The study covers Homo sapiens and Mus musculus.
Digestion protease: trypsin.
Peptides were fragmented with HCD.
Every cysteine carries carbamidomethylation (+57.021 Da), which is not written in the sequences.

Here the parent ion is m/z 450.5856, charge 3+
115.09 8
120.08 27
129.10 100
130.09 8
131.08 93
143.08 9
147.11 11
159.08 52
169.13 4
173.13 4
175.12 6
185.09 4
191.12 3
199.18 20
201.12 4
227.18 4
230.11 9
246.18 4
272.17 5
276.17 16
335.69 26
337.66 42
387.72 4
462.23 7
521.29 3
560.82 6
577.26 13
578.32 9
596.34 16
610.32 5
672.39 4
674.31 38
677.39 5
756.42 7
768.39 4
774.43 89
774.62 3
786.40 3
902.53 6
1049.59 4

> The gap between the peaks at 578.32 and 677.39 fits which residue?
Spacing 99.07 -> valine (V), residue mass 99.07.

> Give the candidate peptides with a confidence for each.
SAAAFKPVGSTSVK
Match confidence: 0.99
Other candidates: none

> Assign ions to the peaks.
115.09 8 int. AA-CO
120.08 27 immonium F
129.10 100 y1-H2O
130.09 8 y1-NH3
131.08 93 a2
143.08 9 int. AA
147.11 11 y1
159.08 52 b2
169.13 4 none
173.13 4 none
175.12 6 none
185.09 4 none
191.12 3 none
199.18 20 none
201.12 4 none
227.18 4 none
230.11 9 b3
246.18 4 y2
272.17 5 none
276.17 16 int. FK
335.69 26 none
337.66 42 none
387.72 4 y8^2+
462.23 7 none
521.29 3 y5
560.82 6 y11^2+
577.26 13 none
578.32 9 y6
596.34 16 y12^2+
610.32 5 none
672.39 4 none
674.31 38 none
677.39 5 y7
756.42 7 y8-H2O
768.39 4 none
774.43 89 y8
774.62 3 none
786.40 3 none
902.53 6 y9
1049.59 4 y10

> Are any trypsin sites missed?
None were missed.